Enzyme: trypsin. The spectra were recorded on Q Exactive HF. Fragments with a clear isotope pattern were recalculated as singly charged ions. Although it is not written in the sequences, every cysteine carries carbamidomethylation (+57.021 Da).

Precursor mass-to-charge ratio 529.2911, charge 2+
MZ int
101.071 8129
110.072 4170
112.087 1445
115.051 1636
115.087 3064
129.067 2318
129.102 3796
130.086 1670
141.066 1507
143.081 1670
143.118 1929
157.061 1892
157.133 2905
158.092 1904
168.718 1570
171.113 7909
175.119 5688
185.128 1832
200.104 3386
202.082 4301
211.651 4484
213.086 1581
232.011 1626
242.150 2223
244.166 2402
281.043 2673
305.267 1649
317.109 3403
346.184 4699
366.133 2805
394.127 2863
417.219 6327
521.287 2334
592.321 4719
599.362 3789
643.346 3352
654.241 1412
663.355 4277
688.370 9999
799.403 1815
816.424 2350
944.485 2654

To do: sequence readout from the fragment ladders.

The precursor ion (m/z 529.2911, charge 2+) has a neutral mass of 1056.568 Da.

y fragments, read from the C-terminus, starting with one water and one proton (19.018):
y1 175.119: +156.101 = R
y? 346.184: +171.065 = possibly G + N
y? 417.219: +71.035 = A
y? 688.370: +271.151 = a gap (residues unknown)
y? 816.424: +128.054 = Q
y? 944.485: +128.061 = possibly Q, or A + G
Delta (MH+ - last y): 113.09 = L/I

b series | from N-terminus | start H+ (1.007):
b2 171.113: +170.106 = possibly A + V, or G + L/I
b3 242.150: +71.037 = A

Joining the ladders at b 171.113 and y 944.485: 57.02 = G

From these steps alone: LGAQ[271.151 Da]A[171.065 Da]R. L is written for L/I.

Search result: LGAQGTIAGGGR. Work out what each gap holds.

Gap 271.151 -> GTI (271.153)
Gap 171.065 -> GGG (171.064)
Whole peptide: calculated 1056.568 Da, measured 1056.568.

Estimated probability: 99%
Identified fragments:
m/z 175.119: y1
m/z 346.184: y4
m/z 417.219: y5
m/z 688.370: y8
m/z 816.424: y9
m/z 944.485: y11
m/z 171.113: b2
m/z 242.150: b3
m/z 158.092: y1-NH3
m/z 799.403: y9-NH3
m/z 143.118: a2
m/z 101.071: imm(Q)
m/z 112.087: imm(R-NH3)